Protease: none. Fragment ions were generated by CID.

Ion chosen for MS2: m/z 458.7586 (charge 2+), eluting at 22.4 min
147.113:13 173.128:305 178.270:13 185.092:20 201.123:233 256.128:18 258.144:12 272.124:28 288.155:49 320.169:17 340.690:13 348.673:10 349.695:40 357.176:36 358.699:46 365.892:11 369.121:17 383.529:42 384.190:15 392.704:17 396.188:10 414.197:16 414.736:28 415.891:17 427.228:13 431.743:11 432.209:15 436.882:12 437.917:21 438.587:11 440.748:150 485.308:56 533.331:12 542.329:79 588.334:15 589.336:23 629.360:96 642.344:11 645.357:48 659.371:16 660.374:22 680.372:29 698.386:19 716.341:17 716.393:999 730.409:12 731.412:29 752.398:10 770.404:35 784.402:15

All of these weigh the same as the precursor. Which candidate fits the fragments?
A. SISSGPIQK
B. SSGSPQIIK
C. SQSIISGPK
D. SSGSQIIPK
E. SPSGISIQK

Answer A: SISSGPIQK. Matched b and y ion counts: 11 for A, 2 for B, 2 for C, 2 for D and 5 for E.

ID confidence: 0.99
Ions assigned:
147.113,y1
173.128,a2
201.123,b2
258.144,y2-NH3
288.155,b3
349.695,y7-H2O++
357.176,b4-H2O
358.699,y7++
414.197,b5-H2O
432.209,b5
485.308,y4
542.329,y5
629.360,y6
642.344,b7
698.386,y7-H2O
716.393,y7
752.398,b8-H2O
770.404,b8